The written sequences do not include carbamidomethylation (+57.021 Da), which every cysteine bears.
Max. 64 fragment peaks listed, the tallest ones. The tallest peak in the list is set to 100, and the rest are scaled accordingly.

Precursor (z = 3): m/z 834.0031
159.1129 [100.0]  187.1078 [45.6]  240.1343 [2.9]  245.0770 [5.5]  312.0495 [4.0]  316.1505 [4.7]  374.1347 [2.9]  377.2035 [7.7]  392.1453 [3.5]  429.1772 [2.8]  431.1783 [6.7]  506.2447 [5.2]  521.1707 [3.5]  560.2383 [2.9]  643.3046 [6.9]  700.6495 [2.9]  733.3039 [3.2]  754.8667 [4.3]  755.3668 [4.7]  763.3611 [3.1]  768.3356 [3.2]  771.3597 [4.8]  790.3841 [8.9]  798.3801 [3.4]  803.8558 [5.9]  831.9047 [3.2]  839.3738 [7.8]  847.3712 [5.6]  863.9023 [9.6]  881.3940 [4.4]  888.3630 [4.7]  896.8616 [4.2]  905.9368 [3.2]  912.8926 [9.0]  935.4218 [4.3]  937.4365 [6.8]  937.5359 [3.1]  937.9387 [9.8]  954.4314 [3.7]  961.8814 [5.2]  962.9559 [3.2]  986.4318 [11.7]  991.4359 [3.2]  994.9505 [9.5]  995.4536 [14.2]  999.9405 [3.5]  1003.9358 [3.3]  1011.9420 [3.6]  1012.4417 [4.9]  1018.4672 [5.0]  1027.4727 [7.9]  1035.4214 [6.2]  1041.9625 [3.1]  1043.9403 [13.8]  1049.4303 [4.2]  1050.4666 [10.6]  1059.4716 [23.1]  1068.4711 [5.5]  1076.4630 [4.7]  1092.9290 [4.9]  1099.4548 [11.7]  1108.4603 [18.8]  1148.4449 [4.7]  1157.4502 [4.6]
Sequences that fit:
1. SVEDFM(ox)AAMQRVS(ph)T(ph)QHEKET 98%
Monoisotopic mass: 2498.9849 Da | Precursor error: +1.0 ppm | Explained intensity: 54% | Neutral mass: 2498.987 Da | Residues whose order the peaks leave open: S1-V2, A7-T14, K18-T20
Peak annotations: y3 = 377.2035, y4 = 506.2447, y5 = 643.3046, y6 = 771.3597, y14^2+ = 888.3630, y15^2+ = 961.8814, y16^2+ = 1035.4214, y17^2+ = 1092.9290, y18^2+ = 1157.4502, b2 = 187.1078, b3 = 316.1505, b4 = 431.1783, y12-98^2+ = 768.3356, y13-98^2+ = 803.8558, y14-98^2+ = 839.3738, y15-98^2+ = 912.8926, y16-98^2+ = 986.4318, y17-98^2+ = 1043.9403, y18-18^2+ = 1148.4449, b5-18 = 560.2383, a2 = 159.1129, int ED = 245.0770, int EDF-18 = 374.1347, int EDF = 392.1453

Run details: Organisms in this study: Saccharomyces cerevisiae and Homo sapiens. Recorded for this sample: extract: phosphopeptides (Fe(III)-IMAC enrichment). Tandem mass spectra were obtained on Orbitrap Fusion Lumos.